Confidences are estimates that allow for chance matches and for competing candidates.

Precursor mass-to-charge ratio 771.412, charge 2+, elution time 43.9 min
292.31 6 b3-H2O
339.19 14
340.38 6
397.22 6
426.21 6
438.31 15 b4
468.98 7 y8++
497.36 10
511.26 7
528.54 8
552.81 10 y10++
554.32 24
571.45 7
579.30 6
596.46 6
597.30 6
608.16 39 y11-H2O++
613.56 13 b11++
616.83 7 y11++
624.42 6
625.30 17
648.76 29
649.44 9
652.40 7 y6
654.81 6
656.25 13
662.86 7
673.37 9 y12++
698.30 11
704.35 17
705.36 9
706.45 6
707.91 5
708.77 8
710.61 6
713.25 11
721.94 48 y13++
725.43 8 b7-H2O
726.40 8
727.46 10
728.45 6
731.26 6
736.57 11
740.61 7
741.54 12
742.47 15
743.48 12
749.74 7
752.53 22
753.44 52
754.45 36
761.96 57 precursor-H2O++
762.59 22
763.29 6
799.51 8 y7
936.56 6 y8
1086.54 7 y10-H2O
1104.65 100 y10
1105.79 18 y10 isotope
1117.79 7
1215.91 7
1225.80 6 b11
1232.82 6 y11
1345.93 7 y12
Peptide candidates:
  VPLQPAHFGYDVAK 0.99
Molecular formula: C73H108N18O19
Theoretical neutral mass: 1540.8038 Da
Share of listed intensity explained: 43%
Cleavages seen: 8 of 13
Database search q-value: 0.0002
Neutral mass: 1540.809 Da

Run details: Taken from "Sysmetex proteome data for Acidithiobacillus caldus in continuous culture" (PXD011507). Sample: Acidithiobacillus caldus. Sample conditions: strain: DSM 8584; genome: GCF_000175575.2; setting: axenic continuous culture, 38 °C; medium: Mackintosh basal salt medium with 5 mM potassium tetrathionate, pH 2.0. enzyme=trypsin. The measurements used LTQ Orbitrap Elite as the mass spectrometer and CID for fragmentation. Fragment tolerance: 0.5 m/z.